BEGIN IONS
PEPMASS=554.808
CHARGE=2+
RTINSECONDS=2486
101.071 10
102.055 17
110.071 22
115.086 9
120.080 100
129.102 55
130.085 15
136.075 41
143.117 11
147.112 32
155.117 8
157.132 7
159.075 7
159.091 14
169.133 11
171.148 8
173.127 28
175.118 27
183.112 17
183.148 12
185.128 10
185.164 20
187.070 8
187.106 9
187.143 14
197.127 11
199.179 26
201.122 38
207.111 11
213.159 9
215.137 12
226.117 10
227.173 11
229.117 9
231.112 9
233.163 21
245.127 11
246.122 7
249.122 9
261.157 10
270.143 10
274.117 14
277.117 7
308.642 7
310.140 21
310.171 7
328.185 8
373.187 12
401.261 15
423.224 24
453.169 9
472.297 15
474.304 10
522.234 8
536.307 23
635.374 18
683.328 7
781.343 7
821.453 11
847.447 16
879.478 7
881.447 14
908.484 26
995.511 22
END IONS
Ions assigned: y1 +K at 147.112, y2 +M[Dioxidation] at 310.140, y3 +L at 423.224, y4 +L at 536.307, y5 +V at 635.374, y6 +W at 821.453, y7 +S at 908.484, y8 +S at 995.511, b2 +LS at 201.122, y1-H2O at 129.102, y1-NH3 at 130.085, b2-H2O at 183.112, b3-H2O at 270.143, a2 at 173.127, internal SWV at 373.187, immonium W at 159.091
First choice: LSSWVLLM[Dioxidation]K (0.90)
Molecular formula: C51H85N11O14S
Matched intensity: 35%
Protein match: Alpha-1-antitrypsin (SERPINA1, P01009)
Protein's organism: Homo sapiens
Neutral mass: 1107.601 Da
Residues whose order the peaks leave open: none

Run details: Sampled organism(s): Homo sapiens. Conditions of this sample: material: ancient dental calculus. Peptides were generated by digestion with trypsin.